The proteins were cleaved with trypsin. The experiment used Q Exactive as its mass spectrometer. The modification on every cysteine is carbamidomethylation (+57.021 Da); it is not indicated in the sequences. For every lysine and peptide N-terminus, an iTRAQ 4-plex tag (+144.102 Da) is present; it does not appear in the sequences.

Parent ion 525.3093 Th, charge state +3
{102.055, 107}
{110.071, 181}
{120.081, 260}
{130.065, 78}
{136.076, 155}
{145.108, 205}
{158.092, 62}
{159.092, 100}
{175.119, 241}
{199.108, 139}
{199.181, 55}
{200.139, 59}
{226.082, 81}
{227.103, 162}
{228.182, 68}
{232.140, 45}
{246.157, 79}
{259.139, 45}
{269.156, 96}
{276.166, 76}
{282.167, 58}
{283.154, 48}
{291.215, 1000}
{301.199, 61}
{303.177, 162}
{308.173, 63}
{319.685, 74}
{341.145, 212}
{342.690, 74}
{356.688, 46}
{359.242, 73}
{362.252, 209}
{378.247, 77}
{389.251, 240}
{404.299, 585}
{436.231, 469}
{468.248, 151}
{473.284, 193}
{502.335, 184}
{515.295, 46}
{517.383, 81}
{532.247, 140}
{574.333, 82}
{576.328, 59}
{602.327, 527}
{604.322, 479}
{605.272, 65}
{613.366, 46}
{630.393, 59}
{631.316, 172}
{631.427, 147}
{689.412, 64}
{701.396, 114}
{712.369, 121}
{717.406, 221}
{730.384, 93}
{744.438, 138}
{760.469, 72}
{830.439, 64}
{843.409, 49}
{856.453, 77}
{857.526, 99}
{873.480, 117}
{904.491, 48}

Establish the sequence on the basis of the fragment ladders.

Precursor m/z 525.3093 at 3+ works out to 1572.906 Da neutral mass.

y fragments, read from the C-terminus, starting with one water and one proton (19.018):
y1 291.215: +272.197 = K(+144.10)
y2 404.299: +113.084 = L/I
y3 517.383: +113.084 = L/I
y4 631.427: +114.044 = N
y5 760.469: +129.042 = E
y6 857.526: +97.057 = P
MH+ minus the last y ion: 716.39 = a gap, not read here

In the b series, reading runs from the N-terminus and begins at a proton (1.007):
b1 308.173: +307.166 = Y with the terminal +144.10
b2 436.231: +128.058 = Q
b4 604.322: +168.091 = a gap consistent with A + P
b5 717.406: +113.084 = L/I

These singly charged ions give only part of the sequence: YQ[168.091]LPENLLK. Read L as L or I.

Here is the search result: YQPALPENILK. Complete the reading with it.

- PA: calculated 168.090, observed 168.091
Calculated mass 1572.912 Da; observed 1572.906 Da.

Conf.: almost certain
Explained peaks:
- 291.22: y1
- 404.30: y2
- 517.38: y3
- 631.43: y4
- 760.47: y5
- 857.53: y6
- 308.17: b1
- 436.23: b2
- 604.32: b4
- 717.41: b5
- 576.33: a4
- 689.41: a5
- 341.15: internal PEN
- 102.06: immonium E
- 136.08: immonium Y
- 145.11: tag ion